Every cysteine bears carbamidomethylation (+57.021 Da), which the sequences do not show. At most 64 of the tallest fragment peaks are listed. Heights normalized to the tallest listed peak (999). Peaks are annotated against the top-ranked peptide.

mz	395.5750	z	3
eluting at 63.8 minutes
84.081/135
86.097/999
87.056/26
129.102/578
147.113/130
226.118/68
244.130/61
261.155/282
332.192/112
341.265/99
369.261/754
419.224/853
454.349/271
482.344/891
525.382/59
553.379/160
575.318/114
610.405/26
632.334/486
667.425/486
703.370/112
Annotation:
- 84.081: imm. K-NH3
- 86.097: imm. L/I
- 87.056: imm. N
- 129.102: y1-H2O
- 147.113: y1
- 244.130: y2-NH3
- 261.155: y2
- 332.192: y3
- 341.265: a3
- 369.261: b3
- 419.224: y4
- 454.349: a4
- 482.344: b4
- 525.382: a5
- 553.379: b5
- 575.318: y6
- 610.405: b6
- 632.334: y7
- 667.425: b7
- 703.370: y8
Possible identities:
1. RLVIAGGVSANK, probability 99%
Theoretical neutral mass: 1183.7037 Da
Precursor error: -0.5 ppm
Matched intensity: 99%
Protein: tRNA N6-adenosine threonylcarbamoyltransferase (tsaD, Q88QU6)
Taxon: Pseudomonas putida
Residues the ladder does not order: R1-V3

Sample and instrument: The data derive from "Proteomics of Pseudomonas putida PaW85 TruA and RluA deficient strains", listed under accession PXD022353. The sample was sourced from Pseudomonas putida KT2440. Sample conditions: strain: PaW85 (KT2440 isogenic); material: whole cells; genotype: wild type; medium: M9 glucose + casamino acids; time: mid-log phase. The digest was prepared with trypsin. Analysis was carried out on LTQ Orbitrap XL.